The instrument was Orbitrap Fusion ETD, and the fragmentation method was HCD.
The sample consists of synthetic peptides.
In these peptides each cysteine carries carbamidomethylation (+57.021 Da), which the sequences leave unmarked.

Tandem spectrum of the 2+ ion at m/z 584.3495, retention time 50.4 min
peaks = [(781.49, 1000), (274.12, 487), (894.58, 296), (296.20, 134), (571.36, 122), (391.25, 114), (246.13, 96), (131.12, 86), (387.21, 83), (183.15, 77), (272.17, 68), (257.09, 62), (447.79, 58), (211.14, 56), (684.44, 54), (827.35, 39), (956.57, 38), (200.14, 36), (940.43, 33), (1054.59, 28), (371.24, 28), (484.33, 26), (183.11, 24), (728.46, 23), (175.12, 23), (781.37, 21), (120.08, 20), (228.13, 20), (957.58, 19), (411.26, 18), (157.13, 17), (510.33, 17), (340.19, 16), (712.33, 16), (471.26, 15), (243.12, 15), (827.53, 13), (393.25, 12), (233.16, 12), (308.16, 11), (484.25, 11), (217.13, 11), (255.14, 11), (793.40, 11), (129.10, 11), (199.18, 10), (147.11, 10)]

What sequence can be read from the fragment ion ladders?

A neutral mass of 1166.684 Da follows from the precursor at m/z 584.3495 with charge 2+.

y series, read from the C-terminus, beginning at water plus a proton (19.018):
y1 175.12: +156.10 = R
y2 272.17: +97.05 = P
y3 371.24: +99.07 = V
y4 484.33: +113.09 = L/I
y5 571.36: +87.03 = S
y6 684.44: +113.08 = L/I
y7 781.49: +97.05 = P
y8 894.58: +113.09 = L/I
From the last y ion to the whole peptide (MH+): 273.11 = possibly C(+57.02) + L/I, or S + W

b-ion ladder, read starting at the N-terminus, from a single proton (1.007):
b2 274.12: +273.11 = possibly C(+57.02) + L/I, or S + W
b3 387.21: +113.09 = L/I
b4 484.25: +97.04 = P

So far the sequence reads <gap 273.11>LPLSLVPR, with masses in place of the unread parts. Any L could be I.

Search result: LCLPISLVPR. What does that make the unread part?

- LC[Carbamidomethyl]: calculated 273.115, observed 273.11
Calculated mass 1166.685 Da; observed 1166.684 Da.

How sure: almost certain
Labelled peaks: 175.12 [y1], 272.17 [y2], 371.24 [y3], 484.33 [y4], 571.36 [y5], 684.44 [y6], 781.49 [y7], 391.25 [y7++], 894.58 [y8], 447.79 [y8++], 274.12 [b2], 387.21 [b3], 484.25 [b4], 255.14 [y2-NH3], 246.13 [a2], 183.15 [LP-CO internal], 211.14 [LP internal], 411.26 [LPIS internal], 510.33 [PISLV internal]